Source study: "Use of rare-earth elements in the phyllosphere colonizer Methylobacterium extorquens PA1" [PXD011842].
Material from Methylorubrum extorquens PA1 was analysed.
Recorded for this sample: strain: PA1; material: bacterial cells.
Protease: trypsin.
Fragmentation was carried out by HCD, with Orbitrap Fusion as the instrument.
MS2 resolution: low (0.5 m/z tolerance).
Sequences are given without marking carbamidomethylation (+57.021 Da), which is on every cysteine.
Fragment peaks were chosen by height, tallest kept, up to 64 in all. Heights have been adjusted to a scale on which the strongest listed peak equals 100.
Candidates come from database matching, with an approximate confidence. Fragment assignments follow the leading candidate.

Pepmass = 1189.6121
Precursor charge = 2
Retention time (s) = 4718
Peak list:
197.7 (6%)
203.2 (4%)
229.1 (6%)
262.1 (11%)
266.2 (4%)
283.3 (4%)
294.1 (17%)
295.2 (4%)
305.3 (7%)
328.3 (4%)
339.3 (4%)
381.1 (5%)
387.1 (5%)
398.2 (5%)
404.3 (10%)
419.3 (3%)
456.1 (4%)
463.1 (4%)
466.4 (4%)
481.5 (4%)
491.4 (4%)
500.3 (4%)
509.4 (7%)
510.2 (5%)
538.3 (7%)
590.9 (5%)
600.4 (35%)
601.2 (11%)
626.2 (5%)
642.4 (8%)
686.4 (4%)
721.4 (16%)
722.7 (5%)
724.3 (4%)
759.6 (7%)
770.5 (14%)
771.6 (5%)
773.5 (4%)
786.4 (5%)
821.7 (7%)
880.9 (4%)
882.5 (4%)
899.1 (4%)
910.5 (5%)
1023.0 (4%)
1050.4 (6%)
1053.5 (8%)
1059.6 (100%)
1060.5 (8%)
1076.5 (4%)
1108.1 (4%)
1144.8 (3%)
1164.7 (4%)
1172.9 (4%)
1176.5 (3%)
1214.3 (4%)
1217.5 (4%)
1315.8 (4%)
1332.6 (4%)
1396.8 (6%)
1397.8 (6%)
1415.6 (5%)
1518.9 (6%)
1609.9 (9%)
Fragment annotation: 305.3 y3, 404.3 y4, 600.4 y6, 786.4 y7, 1396.8 y13, 262.1 b2, 456.1 b4, 642.4 b6, 770.5 b7, 882.5 y8-NH3, 538.3 b5-NH3, 601.2 y6 iso1, 771.6 b7 iso1, 1397.8 y13 iso1
Best candidate: FNPPVSQPDPQSQGLWPVVASK
Estimated confidence: probable
Elemental formula: C109H164N28O32
Calculated mass: 2377.2066 Da
Cleavages seen: 9 of 21
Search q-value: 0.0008
Protein's organism: Methylorubrum extorquens
Neutral mass: 2377.210 Da